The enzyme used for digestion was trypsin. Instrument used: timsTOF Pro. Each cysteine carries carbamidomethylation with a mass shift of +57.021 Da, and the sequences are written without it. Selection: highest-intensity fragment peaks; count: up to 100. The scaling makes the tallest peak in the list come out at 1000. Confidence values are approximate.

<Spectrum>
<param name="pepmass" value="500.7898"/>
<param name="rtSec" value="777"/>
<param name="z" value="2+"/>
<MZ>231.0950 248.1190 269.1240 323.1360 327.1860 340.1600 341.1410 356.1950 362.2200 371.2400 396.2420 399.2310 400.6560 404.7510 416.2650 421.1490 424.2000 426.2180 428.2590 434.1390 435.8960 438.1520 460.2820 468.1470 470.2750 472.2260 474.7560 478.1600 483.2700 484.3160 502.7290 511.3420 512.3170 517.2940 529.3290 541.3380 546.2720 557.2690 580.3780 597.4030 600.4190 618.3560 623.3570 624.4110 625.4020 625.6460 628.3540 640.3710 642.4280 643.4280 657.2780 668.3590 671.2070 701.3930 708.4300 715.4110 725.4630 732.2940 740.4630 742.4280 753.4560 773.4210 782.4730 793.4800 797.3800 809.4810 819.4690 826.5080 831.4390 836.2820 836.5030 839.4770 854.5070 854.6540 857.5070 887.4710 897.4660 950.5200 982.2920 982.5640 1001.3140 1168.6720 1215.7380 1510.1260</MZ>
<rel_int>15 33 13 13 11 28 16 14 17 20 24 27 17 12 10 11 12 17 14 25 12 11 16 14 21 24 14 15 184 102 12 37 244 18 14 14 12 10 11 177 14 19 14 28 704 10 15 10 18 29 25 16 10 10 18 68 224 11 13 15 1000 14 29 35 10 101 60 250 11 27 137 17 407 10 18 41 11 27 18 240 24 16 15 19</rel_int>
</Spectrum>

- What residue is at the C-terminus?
  Q, that is, glutamine.

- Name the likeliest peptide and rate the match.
  LREILQTQ
Certainty: probable
Other possibilities: -

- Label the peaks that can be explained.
  y2-NH3	231.10
a3	371.24
b3	399.23
b4	512.32
a5	597.40
b5	625.40
a6	725.46
b6	753.46
a7	826.51
b7-H2O	836.50
b7	854.51

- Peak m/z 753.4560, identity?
  The peak at m/z 753.4560 is b6: the first 6 residues (LREILQ), charge 1+.

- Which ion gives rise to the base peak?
  m/z 753.4560 is due to b6, that is, the first 6 residues (LREILQ), charge 1+.

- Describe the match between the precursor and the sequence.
  Calc. m/z 500.7929, error -6.2 ppm.

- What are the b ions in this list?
  b3, b4, b5, b6 and b7.